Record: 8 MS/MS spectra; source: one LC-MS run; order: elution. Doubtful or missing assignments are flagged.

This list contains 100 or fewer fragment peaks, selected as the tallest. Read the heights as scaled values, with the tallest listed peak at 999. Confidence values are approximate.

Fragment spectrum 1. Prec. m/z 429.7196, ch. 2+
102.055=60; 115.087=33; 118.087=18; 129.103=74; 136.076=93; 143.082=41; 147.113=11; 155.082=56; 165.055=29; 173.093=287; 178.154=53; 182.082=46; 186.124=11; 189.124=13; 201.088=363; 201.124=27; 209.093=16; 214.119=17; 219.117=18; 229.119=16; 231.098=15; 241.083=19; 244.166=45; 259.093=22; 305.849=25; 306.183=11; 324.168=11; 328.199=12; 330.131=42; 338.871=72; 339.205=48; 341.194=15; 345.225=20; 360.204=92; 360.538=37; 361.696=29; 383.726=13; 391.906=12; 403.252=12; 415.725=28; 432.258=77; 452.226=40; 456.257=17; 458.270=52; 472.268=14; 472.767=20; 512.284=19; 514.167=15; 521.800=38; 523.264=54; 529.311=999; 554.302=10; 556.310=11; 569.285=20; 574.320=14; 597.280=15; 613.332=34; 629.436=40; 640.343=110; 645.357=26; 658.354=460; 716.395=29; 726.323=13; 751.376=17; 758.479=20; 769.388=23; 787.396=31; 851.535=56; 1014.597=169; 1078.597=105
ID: AEEPSRAV (almost certain, 99%)
Calculated monoisotopic mass: 857.4243 Da
Matched intensity: 59%
Protein match: Microtubule-associated protein 1B (MAP1B, P46821)
Observed mass: 857.425 Da
Order not shown by the fragments: none
Assignments:
102.055 imm(E)
118.087 y1
173.093 a2
189.124 y2
201.088 b2
231.098 int EE-28
241.083 int EE-18
259.093 int EE
328.199 y3-17
330.131 b3
341.194 int PSR
345.225 y3
432.258 y4
512.284 y5-17
529.311 y5
640.343 y6-18
658.354 y6
769.388 y7-18
787.396 y7
Probably co-isolated: AAAAGKQEL, 2+, precursor 429.74. Ions: b2 143.082, b3 214.119, y5 574.320, y6 645.357, y7 716.395

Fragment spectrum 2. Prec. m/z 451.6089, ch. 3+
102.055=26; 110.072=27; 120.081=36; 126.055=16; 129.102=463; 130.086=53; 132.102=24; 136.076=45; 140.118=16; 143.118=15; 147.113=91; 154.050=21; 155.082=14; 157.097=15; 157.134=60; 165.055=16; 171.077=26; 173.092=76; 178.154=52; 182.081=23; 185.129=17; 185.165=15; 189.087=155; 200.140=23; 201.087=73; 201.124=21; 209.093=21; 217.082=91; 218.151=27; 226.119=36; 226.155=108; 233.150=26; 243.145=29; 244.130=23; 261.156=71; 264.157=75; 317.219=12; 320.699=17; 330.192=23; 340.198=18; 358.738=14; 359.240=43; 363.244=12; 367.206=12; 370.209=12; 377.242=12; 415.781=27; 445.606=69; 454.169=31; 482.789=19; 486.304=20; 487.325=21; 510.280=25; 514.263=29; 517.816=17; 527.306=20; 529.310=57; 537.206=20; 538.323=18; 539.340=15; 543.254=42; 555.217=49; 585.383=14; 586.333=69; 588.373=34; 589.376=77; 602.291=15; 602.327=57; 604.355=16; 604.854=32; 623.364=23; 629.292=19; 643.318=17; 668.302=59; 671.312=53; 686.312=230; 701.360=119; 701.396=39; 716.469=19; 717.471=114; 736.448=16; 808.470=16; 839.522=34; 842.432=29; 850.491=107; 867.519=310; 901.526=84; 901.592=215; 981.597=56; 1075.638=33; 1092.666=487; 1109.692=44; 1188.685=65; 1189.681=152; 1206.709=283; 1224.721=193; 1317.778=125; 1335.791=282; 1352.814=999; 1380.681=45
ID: RVRDLLNPKNK (almost certain, 99%)
Calculated monoisotopic mass: 1351.8048 Da
Matched intensity: 49%
Observed mass: 1351.805 Da
Order not shown by the fragments: R1-D4
Assignments:
120.081 b2-17^2
129.102 y1-18
130.086 y1-17
147.113 y1
243.145 y2-18
244.130 y2-17
261.156 y2
264.157 b4^2
320.699 b5^2
340.198 int NPK
377.242 b6^2
445.606 prec-18^3
482.789 b8^2
486.304 y4
510.280 b4-17
527.306 b4
538.323 b9-17^2
623.364 b5-17
736.448 b6-17
839.522 a7
850.491 b7-17
867.519 b7
1075.638 b9-17
1092.666 b9
1189.681 b10-17
1206.709 b10
1352.814 prec
Probably co-isolated: ALKTGIVAK, 2+, precursor 450.80. Ions: b2 185.129, y2 218.151, y3 317.219, y5 487.325, y6 588.373, y7 716.469

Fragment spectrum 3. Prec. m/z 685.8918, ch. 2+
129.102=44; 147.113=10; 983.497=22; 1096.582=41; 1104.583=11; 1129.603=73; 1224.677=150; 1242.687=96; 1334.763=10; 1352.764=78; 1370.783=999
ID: KLSTFRESFKK (highly likely, 90%)
Calculated monoisotopic mass: 1369.7718 Da
Matched intensity: 92%
Protein match: Nuclear autoantigen Sp-100 (SP100, P23497)
Observed mass: 1369.769 Da
Order not shown by the fragments: S3-F9
Assignments:
129.102 y1-18
147.113 y1
1096.582 b9
1129.603 y9
1224.677 b10
1242.687 y10
1370.783 prec

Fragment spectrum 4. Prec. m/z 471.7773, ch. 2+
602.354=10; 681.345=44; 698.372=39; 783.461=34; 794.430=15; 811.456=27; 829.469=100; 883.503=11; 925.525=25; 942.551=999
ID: RRGEAQLL (highly likely, 90%)
Calculated monoisotopic mass: 941.5407 Da
Matched intensity: 89%
Protein match: Peptidyl-prolyl cis-trans isomerase FKBP5 (FKBP5, Q13451)
Observed mass: 941.540 Da
Order not shown by the fragments: R1-Q6
Assignments:
681.345 b6-17
698.372 b6
783.461 a7
794.430 b7-17
811.456 b7
942.551 prec

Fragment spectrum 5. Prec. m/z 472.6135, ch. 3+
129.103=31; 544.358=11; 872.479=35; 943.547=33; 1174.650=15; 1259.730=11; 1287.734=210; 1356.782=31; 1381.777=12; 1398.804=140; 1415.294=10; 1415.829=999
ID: RMLSLRDQRLK (about even, 60%)
Observed mass: 1414.819 Da
Assignments:
129.103 y1-18
544.358 y4
872.479 b7
1259.730 y10
1415.829 prec

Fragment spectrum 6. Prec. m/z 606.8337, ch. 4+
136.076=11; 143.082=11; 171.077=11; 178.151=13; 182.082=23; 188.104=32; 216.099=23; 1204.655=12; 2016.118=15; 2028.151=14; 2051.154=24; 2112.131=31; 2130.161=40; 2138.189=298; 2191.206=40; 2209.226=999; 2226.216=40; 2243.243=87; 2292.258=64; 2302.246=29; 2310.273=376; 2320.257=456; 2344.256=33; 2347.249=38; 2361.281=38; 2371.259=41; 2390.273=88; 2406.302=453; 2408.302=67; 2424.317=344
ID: NTASNKTRLSRTPGNRIVYLY (highly likely, 90%)
Calculated monoisotopic mass: 2423.3033 Da
Matched intensity: 65%
Protein match: Large ribosomal subunit protein eL34 (RPL34, P49207)
Observed mass: 2423.306 Da
Order not shown by the fragments: N5-Y19
Assignments:
136.076 imm(Y)
182.082 y1
188.104 a2
216.099 b2
2051.154 y17
2112.131 b19-18
2130.161 b19
2138.189 y18
2191.206 y19-18
2209.226 y19
2226.216 b20-17
2243.243 b20
2292.258 y20-18
2310.273 y20
2424.317 prec

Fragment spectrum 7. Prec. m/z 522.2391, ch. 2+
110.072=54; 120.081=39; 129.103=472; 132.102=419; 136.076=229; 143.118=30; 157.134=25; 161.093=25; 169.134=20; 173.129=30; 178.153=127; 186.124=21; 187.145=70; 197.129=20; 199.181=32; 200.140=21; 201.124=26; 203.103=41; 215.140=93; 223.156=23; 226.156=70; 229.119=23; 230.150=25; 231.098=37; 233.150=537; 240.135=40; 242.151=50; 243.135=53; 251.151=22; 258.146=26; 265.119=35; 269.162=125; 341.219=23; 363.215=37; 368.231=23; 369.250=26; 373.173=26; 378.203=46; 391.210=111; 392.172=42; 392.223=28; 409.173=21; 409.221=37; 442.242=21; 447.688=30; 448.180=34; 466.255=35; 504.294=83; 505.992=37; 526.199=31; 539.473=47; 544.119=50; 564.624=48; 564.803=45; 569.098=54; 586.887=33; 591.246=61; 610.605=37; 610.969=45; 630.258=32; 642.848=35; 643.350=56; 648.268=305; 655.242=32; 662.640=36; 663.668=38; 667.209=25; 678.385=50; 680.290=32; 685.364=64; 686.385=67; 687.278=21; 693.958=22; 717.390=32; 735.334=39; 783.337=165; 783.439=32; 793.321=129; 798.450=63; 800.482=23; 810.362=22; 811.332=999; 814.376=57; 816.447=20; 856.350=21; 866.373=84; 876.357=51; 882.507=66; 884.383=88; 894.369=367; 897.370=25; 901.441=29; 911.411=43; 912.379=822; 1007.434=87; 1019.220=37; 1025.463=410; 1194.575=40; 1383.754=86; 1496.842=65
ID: KEDMSGYTI (almost certain, 99%)
Calculated monoisotopic mass: 1042.4641 Da
Matched intensity: 52%
Protein match: Interferon-stimulated gene 20 kDa protein (ISG20, Q96AZ6)
Observed mass: 1042.464 Da
Order not shown by the fragments: K1-E2, M4-S5
Assignments:
132.102 y1
136.076 imm(Y)
215.140 y2-18
230.150 a2
233.150 y2
240.135 b2-18
258.146 b2
265.119 int YT
373.173 b3
378.203 y3-18
409.173 int SGYT
447.688 b8-18^2
448.180 b8-17^2
591.246 b5
630.258 b6-18
648.268 b6
783.337 a7
793.321 b7-18
811.332 b7
884.383 a8
894.369 b8-18
897.370 y8-18
912.379 b8

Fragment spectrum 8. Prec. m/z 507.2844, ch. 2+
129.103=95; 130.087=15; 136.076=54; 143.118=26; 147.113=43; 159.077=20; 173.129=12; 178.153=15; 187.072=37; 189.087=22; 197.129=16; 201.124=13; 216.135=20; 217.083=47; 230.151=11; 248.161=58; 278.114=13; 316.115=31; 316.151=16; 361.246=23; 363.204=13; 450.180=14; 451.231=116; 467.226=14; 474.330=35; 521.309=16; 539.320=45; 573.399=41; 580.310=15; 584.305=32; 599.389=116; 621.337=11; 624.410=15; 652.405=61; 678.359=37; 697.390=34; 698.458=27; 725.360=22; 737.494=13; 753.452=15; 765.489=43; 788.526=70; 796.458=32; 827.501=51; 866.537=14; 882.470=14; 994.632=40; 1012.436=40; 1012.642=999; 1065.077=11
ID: GEEVPRTII (highly likely, 90%)
Calculated monoisotopic mass: 1012.5553 Da
Matched intensity: 11%
Protein match: UDP-N-acetylglucosamine--peptide N-acetylglucosaminyltransferase 110 kDa subunit (OGT, O15294)
Observed mass: 1012.554 Da
Order not shown by the fragments: G1-E2, P5-I8
Assignments:
159.077 a2
187.072 b2
316.115 b3
599.389 y5
698.458 y6
827.501 y7
882.470 b8

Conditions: Species sampled: Homo sapiens. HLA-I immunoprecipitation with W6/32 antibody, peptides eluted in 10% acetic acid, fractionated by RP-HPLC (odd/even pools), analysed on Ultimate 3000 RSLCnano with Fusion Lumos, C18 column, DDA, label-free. Recorded for this sample: strain: ECN90 beta-cell line; material: pancreatic beta cells; treatment: interferon-alpha; fraction: odd HPLC fractions pool. Undigested sample; no protease applied.